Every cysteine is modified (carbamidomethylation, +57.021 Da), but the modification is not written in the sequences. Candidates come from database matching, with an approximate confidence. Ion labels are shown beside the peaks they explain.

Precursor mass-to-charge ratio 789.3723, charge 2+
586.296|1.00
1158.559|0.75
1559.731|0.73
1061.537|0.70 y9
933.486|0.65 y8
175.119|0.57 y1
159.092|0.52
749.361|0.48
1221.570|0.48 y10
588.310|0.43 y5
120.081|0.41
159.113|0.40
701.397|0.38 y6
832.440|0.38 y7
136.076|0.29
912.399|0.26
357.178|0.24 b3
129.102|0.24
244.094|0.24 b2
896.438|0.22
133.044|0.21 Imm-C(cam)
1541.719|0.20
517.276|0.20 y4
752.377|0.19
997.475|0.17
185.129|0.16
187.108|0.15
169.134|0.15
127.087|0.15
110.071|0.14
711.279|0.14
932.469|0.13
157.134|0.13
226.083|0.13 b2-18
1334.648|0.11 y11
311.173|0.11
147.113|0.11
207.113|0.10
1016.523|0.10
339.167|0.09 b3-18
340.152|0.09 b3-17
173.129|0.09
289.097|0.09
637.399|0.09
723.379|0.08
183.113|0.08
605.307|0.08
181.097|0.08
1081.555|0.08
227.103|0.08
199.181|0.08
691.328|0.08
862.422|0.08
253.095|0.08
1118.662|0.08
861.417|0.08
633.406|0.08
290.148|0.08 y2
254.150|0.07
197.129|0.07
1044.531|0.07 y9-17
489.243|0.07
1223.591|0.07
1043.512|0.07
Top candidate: QDLCQTMLANLDR - 99%
Modified residues: only the fixed ones; Formula: C63H108N20O23S2; Calculated monoisotopic mass: 1576.7338 Da; Precursor error: -2.4 ppm; Matched intensity: 36%; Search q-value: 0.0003; Measured neutral mass: 1576.730 Da; Residues whose order the peaks leave open: Q1-D2, N10-L11

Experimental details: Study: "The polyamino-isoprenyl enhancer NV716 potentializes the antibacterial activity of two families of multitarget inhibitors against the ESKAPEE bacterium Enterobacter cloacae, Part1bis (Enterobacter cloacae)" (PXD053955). Sample species: Enterobacter cloacae. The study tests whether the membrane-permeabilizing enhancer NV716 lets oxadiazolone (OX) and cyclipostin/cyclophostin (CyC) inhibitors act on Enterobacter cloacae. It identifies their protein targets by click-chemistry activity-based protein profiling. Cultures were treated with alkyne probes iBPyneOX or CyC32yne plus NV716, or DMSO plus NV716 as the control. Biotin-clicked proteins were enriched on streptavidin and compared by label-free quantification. Sample conditions: strain: ATCC 23355; material: cell lysate; extract: streptavidin enrichment of click-labelled proteins. Proteins were subjected to digestion with trypsin. The spectra were recorded on Q Exactive Plus. The peak lists were processed by MaxQuant, which moves fragments of known charge to their 1+ m/z.